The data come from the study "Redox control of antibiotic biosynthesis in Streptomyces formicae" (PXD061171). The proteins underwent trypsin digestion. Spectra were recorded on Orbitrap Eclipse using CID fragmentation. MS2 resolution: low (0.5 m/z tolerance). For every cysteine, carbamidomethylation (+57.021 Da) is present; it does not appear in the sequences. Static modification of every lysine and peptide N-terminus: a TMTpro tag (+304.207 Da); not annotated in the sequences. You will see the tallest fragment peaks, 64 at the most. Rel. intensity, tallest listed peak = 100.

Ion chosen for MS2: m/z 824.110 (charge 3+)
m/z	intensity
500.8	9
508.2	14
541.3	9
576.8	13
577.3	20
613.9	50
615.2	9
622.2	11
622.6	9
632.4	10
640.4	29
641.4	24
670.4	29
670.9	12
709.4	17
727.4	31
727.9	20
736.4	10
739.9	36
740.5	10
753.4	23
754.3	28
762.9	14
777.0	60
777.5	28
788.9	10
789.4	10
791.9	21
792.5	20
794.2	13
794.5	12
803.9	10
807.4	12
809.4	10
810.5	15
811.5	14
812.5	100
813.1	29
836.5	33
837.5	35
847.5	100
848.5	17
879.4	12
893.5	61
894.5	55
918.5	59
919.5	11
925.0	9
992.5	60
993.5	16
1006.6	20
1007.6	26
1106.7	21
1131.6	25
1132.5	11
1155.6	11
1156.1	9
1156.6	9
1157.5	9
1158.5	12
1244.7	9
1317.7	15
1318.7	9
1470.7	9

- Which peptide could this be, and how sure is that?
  {"DSDEAGLPHINVAPNQGK": "99%"}

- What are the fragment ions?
  * 508.2 = y2
* 847.5 = y5
* 918.5 = y6
* 1131.6 = y8
* 1244.7 = y9
* 739.9 = y11++
* 925.0 = y15++
* 622.2 = b3
* 879.4 = b6
* 992.5 = b7
* 613.9 = b9++
* 670.4 = b10++
* 727.4 = b11++
* 777.0 = b12++
* 812.5 = b13++
* 848.5 = y5 iso1
* 919.5 = y6 iso1
* 993.5 = b7 iso1
* 1132.5 = y8 iso1